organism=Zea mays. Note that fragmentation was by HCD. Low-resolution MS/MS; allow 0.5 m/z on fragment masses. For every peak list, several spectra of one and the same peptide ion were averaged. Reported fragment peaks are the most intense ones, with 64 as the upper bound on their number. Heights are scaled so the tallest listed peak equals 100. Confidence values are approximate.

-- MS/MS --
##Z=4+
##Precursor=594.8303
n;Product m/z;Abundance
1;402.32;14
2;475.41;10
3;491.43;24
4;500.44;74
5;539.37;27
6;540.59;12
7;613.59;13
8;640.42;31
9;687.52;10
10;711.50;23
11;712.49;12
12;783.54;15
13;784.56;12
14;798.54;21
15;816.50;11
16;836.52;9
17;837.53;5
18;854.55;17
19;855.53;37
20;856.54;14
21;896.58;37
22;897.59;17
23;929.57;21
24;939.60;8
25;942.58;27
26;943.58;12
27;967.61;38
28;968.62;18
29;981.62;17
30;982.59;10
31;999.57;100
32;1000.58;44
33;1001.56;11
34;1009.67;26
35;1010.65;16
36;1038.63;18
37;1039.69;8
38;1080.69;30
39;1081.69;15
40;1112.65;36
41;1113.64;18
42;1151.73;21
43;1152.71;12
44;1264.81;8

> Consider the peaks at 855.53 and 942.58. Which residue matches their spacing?
The spacing of 87.05 matches serine (S), whose residue mass is 87.03.

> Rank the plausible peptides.
ALAPLREEGTLIIGSGSATHNLR
Match confidence: 0.99

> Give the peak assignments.
* 999.57 = y10
* 500.44 = y10^2
* 1000.58 = y10 13C
* 855.53 = y8
* 1112.65 = y11
* 640.42 = y5
* 942.58 = y9
* 539.37 = y4
* 711.50 = y6
* 1151.73 = b11
* 798.54 = y7
* 1113.64 = y11 13C
* 1038.63 = b10
* 981.62 = y10-H2O
* 402.32 = y3
* 856.54 = y8 13C
* 613.59 = y12^2
* 943.58 = y9 13C
* 712.49 = y6 13C
* 1152.71 = b11 13C
* 1039.69 = b10 13C
* 1264.81 = b12